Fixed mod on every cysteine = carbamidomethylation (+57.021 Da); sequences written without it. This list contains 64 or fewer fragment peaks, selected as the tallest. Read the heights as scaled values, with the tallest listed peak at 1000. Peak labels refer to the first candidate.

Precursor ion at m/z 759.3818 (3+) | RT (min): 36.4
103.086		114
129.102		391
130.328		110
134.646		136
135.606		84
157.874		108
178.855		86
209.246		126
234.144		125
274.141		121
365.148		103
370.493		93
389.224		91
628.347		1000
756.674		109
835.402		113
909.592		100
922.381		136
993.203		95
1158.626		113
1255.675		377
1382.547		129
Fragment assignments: 628.347 = y11(2+) | 129.102 = y1-H2O | 1255.675 = y11 | 922.381 = b9 | 234.144 = y2 | 1158.626 = y10 | 835.402 = y7
Candidate peptides:
* SDSDKSSSQVPPILQETDKSK (strong, 90%)
Mods: none
Chemical formula: C94H158N26O39
Explained intensity: 58%
Backbone bonds with an ion: 5 of 20
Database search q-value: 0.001
Source protein: Protein LYRIC (MTDH, Q86UE4)
Residues: 527-547
Precursor neutral mass: 2275.124 Da
Order not fixed by the main ion series: S1-Q9, P12-L14, Q15-K19, S20-K21

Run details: Sample organism: Homo sapiens. Conditions of this sample: run type: fraction series; material: kidney cortex biopsy, pooled; fraction: gel slice 10. The enzyme used for digestion was trypsin. Tandem mass spectra were obtained on Q Exactive HF.